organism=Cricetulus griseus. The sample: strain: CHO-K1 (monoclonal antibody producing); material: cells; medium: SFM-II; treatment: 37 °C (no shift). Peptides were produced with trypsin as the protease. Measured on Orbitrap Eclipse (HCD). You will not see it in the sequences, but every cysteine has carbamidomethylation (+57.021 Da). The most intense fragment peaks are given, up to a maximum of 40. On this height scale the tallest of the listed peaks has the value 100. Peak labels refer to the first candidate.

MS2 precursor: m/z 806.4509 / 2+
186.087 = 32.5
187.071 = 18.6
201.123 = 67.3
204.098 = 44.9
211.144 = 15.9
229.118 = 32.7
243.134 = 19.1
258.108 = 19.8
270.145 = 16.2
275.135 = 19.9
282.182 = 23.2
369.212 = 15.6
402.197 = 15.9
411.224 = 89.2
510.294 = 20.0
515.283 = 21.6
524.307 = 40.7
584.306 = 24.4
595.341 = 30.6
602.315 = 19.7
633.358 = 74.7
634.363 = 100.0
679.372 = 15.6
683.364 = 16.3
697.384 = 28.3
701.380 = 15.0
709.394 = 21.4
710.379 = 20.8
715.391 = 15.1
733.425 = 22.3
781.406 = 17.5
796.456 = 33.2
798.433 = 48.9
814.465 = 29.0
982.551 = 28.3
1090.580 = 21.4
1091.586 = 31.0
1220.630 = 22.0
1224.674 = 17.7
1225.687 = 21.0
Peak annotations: 411.224 -> int. PALE, 201.123 -> b2, 798.433 -> y8, 204.098 -> y2, 524.307 -> int. PALEI, 796.456 -> b8-18, 186.087 -> y2-18, 595.341 -> int. PALEIA, 814.465 -> b8, 697.384 -> b7-18, 982.551 -> b10, 584.306 -> b6-18, 282.182 -> int. PAL, 515.283 -> b5, 1225.687 -> y12, 275.135 -> y3, 258.108 -> y3-17, 602.315 -> b6, 243.134 -> int. LE, 187.071 -> y2-17, 1224.674 -> b12, 781.406 -> y8-17, 683.364 -> y7-18, 270.145 -> b3-18, 402.197 -> int. SSVQ, 369.212 -> b4-18, 715.391 -> b7, 701.380 -> y7
Best candidate: ISSVQSIVPALEIANA, 0.99
Mods: none | Matched intensity: 66% | Specificity: one end was not made by the enzyme